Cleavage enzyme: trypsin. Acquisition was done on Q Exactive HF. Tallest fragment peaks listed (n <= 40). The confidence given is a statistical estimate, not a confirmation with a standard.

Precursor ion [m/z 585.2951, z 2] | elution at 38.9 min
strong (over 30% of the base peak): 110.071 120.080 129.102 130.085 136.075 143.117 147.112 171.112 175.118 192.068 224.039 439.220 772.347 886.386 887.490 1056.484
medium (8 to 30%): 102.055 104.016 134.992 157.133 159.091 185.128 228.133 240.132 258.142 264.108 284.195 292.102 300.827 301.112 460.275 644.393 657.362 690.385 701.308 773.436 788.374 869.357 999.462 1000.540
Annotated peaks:
mz,ion
147.112,y1
439.220,y3
701.308,y5
772.347,y6
886.386,y7
999.462,y8
1056.484,y9
171.112,b2
284.195,b3
129.102,y1-H2O
130.085,y1-NH3
258.142,y2-H2O
869.357,y7-NH3
143.117,a2
228.133,internal-IN
301.112,internal-NAD
102.055,imm(E)
120.080,imm(F)
136.075,imm(Y)
Candidate peptides:
  LGINADFYEK (99%)
Chemical formula: C54H80N12O17; Calculated mass: 1168.5764 Da; Intensity explained: 58%; Backbone bonds with an ion: 7 of 9; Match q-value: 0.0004; Measured neutral mass: 1168.576 Da; Residues the ladder does not order: D6-F7, Y8-E9